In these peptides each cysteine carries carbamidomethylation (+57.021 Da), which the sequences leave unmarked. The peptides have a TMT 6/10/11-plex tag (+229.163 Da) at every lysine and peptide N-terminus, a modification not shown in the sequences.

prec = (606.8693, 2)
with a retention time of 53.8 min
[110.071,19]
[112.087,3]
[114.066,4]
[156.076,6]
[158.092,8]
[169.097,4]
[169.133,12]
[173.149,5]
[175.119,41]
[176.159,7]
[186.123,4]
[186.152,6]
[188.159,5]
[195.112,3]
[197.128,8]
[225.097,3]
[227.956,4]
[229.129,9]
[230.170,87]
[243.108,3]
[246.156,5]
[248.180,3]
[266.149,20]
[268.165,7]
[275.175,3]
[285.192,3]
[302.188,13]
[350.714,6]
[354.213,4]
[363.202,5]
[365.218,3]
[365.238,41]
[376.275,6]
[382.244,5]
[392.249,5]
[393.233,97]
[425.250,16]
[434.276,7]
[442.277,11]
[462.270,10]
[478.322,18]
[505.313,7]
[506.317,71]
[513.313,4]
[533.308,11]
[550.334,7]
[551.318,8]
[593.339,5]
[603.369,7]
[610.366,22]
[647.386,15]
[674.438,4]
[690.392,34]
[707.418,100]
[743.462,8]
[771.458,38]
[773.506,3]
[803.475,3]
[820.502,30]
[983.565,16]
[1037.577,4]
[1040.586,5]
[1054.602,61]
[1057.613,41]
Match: YLPPAPVAR - firm
Molecular formula: C55[13C]4H94N13[15N]O13
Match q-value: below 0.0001
Protein: RE24507p (BcDNA:RE24507, Q8SWU6)
Location: 188-196
Observed mass: 1211.724 Da
Residues whose order the peaks leave open: P6-V7
Ions assigned:
mz,ion
112.087,immonium R-NH3
158.092,y1-NH3
169.097,internal PA
169.133,internal PV-CO
175.119,y1
195.112,internal PP
197.128,internal PV
229.129,y2-NH3
230.170,whole tag
246.156,y2
266.149,internal PPA
268.165,internal APV
354.213,y7²⁺
363.202,internal PPAP
365.218,internal PAPV
365.238,a1
393.233,b1
425.250,y4-NH3
442.277,y4
462.270,internal PPAPV
478.322,a2
506.317,b2
513.313,y5
533.308,internal PPAPVA
593.339,y6-NH3
603.369,b3
610.366,y6
690.392,y7-NH3
707.418,y7
743.462,a5
771.458,b5
803.475,y8-NH3
820.502,y8

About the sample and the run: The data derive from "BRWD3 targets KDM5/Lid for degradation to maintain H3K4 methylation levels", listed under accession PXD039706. organism=Drosophila melanogaster. The peptides result from digestion with trypsin. Setup: Orbitrap Fusion, HCD.